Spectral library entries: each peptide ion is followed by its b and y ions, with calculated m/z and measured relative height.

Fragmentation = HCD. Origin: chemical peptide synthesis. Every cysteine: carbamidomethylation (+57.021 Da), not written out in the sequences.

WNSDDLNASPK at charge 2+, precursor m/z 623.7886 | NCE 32
946.4476 [100.0] y9
244.1656 [97.8] y2
147.1128 [88.7] y1
331.1976 [71.8] y3
1060.4906 [59.7] y10
516.2776 [53.9] y5
301.1295 [42.1] b2
402.2347 [35.1] y4
629.3617 [30.6] y6
859.4156 [29.3] y8
744.3887 [21.0] y7
315.1845 [17.6] y6++
388.1616 [11.3] b3
731.2995 [0.9] b6

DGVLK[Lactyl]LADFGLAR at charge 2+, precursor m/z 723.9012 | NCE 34
862.4781 [100.0] y8
749.3940 [67.0] y7
1062.5942 [56.3] y9
563.3300 [51.2] y5
272.1241 [48.3] b3
1175.6783 [28.6] y10
175.1190 [25.6] y1
678.3569 [22.3] y6
385.2082 [11.0] b4
173.0557 [9.2] b2
585.3243 [8.8] b5
416.2616 [8.0] y4
246.1561 [5.3] y2
531.8007 [3.1] y9++
359.2401 [2.4] y3
698.4083 [1.9] b6
516.2740 [1.4] b9++

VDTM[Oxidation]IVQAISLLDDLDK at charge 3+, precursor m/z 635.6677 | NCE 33
918.4778 [100.0] y8
718.3618 [66.4] y6
605.2777 [42.2] y5
576.2698 [38.1] b5
874.4339 [25.6] b8
831.4458 [24.3] y7
675.3382 [20.5] b6
262.1397 [20.4] y2
490.2508 [20.3] y4
375.2238 [19.7] y3
463.1857 [18.7] b4
803.3968 [17.7] b7
1031.5619 [11.1] y9
147.1128 [11.0] y1
1102.5990 [9.2] y10
316.1503 [6.2] b3
215.1026 [5.5] b2
1230.6576 [2.8] y11
1329.7261 [1.3] y12

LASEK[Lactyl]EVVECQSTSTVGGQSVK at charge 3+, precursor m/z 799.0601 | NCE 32
575.3148 [100.0] y6
862.4629 [60.6] y9
674.3832 [43.8] y7
829.4302 [39.6] b7
1050.5426 [34.1] y11
518.2933 [29.6] y5
147.1128 [28.8] y1
928.4986 [26.7] b8
775.4308 [26.6] y8
401.2031 [21.7] b4
333.2133 [21.6] y3
963.5106 [21.5] y10
730.3618 [18.1] b6
185.1284 [16.2] b2
1057.5411 [13.0] b9
246.1812 [11.9] y2
810.8747 [9.3] b14++
1178.6012 [8.5] y12
601.3192 [7.5] b5
464.7529 [5.8] b8++
288.1610 [3.8] y6++
482.2589 [2.5] y10++
1338.6318 [1.8] y13
415.2187 [1.6] b7++
897.9305 [1.6] y17++
1345.6304 [1.1] b11
388.2191 [0.5] y8++
461.2718 [0.4] y4
1217.5718 [0.4] b10

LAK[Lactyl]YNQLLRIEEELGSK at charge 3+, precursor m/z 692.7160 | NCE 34
846.4518 [100.0] y14++
946.5098 [57.6] y15++
764.9201 [55.9] y13++
291.1663 [45.3] y3
982.0284 [44.5] y16++
385.2445 [40.8] b3
404.2504 [33.8] y4
234.1448 [25.3] y2
185.1284 [24.4] b2
147.1128 [23.0] y1
707.8986 [12.6] y12++
707.9062 [12.6] b11++
662.3356 [11.5] y6
1060.5634 [9.8] y9
533.2930 [8.4] y5
643.8694 [8.3] y11++
1173.6473 [8.0] y10
791.3781 [7.4] y7
1528.8330 [7.2] y13
1286.7314 [7.0] y11
587.3273 [6.9] y10++
530.7853 [6.1] y9++
904.4622 [4.4] y8
1672.8905 [4.2] b13
1691.8962 [3.4] y14
548.3079 [2.7] b4
1414.7900 [2.5] y12

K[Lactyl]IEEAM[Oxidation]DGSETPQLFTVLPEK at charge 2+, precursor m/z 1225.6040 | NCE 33
373.2082 [100.0] y3
486.2922 [54.3] y4
1171.6721 [38.5] y10
686.4083 [37.6] y6
314.2074 [32.4] b2
443.2500 [28.6] b3
1272.7198 [19.1] y11
147.1128 [13.4] y1
572.2926 [13.2] b4
833.4767 [12.0] y7
585.3607 [11.5] y5

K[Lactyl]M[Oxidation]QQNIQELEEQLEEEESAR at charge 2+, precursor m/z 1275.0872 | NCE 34
348.1588 [100.0] b2
1461.6704 [86.1] y12
849.3585 [80.0] y7
1348.5863 [79.4] y11
1219.5437 [77.9] y10
720.3159 [71.6] y6
1590.7129 [67.7] y13
1718.7715 [66.9] y14
962.4425 [63.7] y8
1090.5011 [60.4] y9
604.2759 [59.5] b4
476.2173 [58.7] b3
591.2733 [51.1] y5
175.1190 [49.4] y1
333.1881 [46.4] y3
462.2307 [43.2] y4
831.4029 [37.1] b6
718.3188 [29.1] b5
1945.8986 [26.9] y16
1831.8556 [19.3] y15
246.1561 [16.4] y2

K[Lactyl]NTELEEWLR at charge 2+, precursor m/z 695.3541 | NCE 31
1075.5419 [100.0] y8
315.1663 [76.7] b2
175.1190 [73.0] y1
845.4516 [64.4] y6
1189.5848 [45.1] y9
974.4942 [43.7] y7
732.3675 [34.9] y5
288.2030 [24.4] y2
474.2823 [24.3] y3
603.3250 [16.8] y4
416.2140 [16.0] b3
595.2960 [13.6] y9++
916.4258 [6.5] b7
423.2294 [4.0] y6++